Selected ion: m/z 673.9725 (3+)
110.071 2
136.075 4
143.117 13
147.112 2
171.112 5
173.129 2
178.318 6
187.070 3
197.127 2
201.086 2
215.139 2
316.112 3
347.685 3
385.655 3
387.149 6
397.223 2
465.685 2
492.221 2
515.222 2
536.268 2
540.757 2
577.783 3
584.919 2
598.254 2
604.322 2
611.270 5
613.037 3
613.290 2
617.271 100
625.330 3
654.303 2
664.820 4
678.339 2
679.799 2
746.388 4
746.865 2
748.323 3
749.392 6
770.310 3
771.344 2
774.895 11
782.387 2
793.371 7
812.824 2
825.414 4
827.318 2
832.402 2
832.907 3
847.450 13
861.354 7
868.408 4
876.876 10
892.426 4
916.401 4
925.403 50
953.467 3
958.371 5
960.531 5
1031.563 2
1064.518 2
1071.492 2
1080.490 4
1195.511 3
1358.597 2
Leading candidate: AVPGAEHYDGMVDC[Nethylmaleimide]FRK, high
Modifications: N-ethylmaleimide on C14
Chemical formula: C88H130N24O27S2
Explained intensity: 59%
Bond coverage: 10 of 16
Peak annotations: 110.071 -> immonium H | 136.075 -> immonium Y | 143.117 -> a2+ | 147.112 -> y1+ | 171.112 -> b2+ | 492.221 -> int(PGAEH) | 540.757 -> y8++ | 584.919 -> y14+++ | 598.254 -> y9++ | 617.271 -> y15+++ | 678.339 -> y4+ | 679.799 -> y10++ | 748.323 -> y11++ | 793.371 -> y5+ | 876.876 -> y14++ | 892.426 -> y6+ | 916.401 -> y15-H2O++ | 925.403 -> y15++ | 1080.490 -> y8+ | 1195.511 -> y9+ | 1358.597 -> y10+
Likely interfering peptide: DAEAITAAIGSAEK, charge 2, m/z 673.84; its peaks: 187.070 -> b2+ | 316.112 -> b3+ | 387.149 -> b4+ | 847.450 -> y9+ | 960.531 -> y10+ | 1031.563 -> y11+

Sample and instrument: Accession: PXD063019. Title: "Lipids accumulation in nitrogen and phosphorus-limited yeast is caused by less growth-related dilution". Organisms in this study: Yarrowia lipolytica and Rhodotorula toruloides. Recorded for this sample: strain: IFO0880; material: cells; method: label-free data-dependent acquisition, Orbitrap Fusion Lumos. Digestion of the proteins employed trypsin. Peptides were fragmented with HCD.